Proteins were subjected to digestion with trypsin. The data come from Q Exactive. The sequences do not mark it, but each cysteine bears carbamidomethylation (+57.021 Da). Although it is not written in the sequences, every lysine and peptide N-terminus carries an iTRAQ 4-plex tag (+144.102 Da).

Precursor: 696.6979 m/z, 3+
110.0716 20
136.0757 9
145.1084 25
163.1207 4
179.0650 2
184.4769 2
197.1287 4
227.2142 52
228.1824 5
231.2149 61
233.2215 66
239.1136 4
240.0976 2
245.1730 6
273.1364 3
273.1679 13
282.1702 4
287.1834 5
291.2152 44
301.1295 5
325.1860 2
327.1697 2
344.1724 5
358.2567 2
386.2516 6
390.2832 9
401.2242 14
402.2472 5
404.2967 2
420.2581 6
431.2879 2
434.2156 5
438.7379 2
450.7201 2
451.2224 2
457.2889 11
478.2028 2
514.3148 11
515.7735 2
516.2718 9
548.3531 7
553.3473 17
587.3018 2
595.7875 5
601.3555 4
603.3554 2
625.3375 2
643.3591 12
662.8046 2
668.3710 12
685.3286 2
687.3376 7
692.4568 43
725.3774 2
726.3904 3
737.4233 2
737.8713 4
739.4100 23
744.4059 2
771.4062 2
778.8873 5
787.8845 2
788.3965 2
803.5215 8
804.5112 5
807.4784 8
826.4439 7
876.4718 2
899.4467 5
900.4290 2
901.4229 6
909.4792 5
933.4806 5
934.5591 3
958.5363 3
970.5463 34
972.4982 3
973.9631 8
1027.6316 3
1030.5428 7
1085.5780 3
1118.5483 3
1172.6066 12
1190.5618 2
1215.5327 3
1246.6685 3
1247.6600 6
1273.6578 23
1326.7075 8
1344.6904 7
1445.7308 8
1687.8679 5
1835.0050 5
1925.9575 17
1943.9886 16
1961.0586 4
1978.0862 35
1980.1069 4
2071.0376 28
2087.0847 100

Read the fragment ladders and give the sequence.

The precursor's neutral mass is 2087.072 Da, given m/z 696.6979 and charge 3+.

y series, reading in from the C-terminus, initial value water plus a proton (19.018):
y1 291.2152: +272.1974 = K(+144.10)
y2 420.2581: +129.0429 = E
y3 692.4568: +272.1987 = K(+144.10)
y4 807.4784: +115.0216 = D
y5 970.5463: +163.0679 = Y
y6 1085.5780: +115.0317 = D
y7 1172.6066: +87.0286 = S
y8 1273.6578: +101.0512 = T
y9 1344.6904: +71.0326 = A
y10 1445.7308: +101.0404 = T
y12 1687.8679: +242.1371 = a gap (could be E + L/I, in either order)
Delta (MH+ - last y): 400.21 = possibly Q + Q, after taking off the terminal +144.10

Reading the b ions from the N-terminus, with a proton (1.007) as the start:
b1 273.1679: +272.1606 = Q with the terminal +144.10
b2 401.2242: +128.0563 = Q
b3 514.3148: +113.0906 = L/I
b4 643.3591: +129.0443 = E
b5 744.4059: +101.0468 = T
b 1118.5483: +374.1424 = an unread stretch

The assignment is QQIETATSDYDKEK, and calculation gives its mass as 2087.075 Da. The steps do not tell L from I, so the letters chosen there are not shown by the ladders.

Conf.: 99%
Ion assignments:
136.0757: Y immonium
145.1084: tag ion
245.1730: a1+
273.1679: b1+
291.2152: y1+
401.2242: b2+
402.2472: y2-H2O+
420.2581: y2+
514.3148: b3+
625.3375: b4-H2O+
643.3591: b4+
692.4568: y3+
726.3904: b5-H2O+
744.4059: b5+
778.8873: y11-H2O++
787.8845: y11++
807.4784: y4+
899.4467: b13++
970.5463: y5+
1085.5780: y6+
1118.5483: b9+
1172.6066: y7+
1273.6578: y8+
1344.6904: y9+
1445.7308: y10+
1687.8679: y12+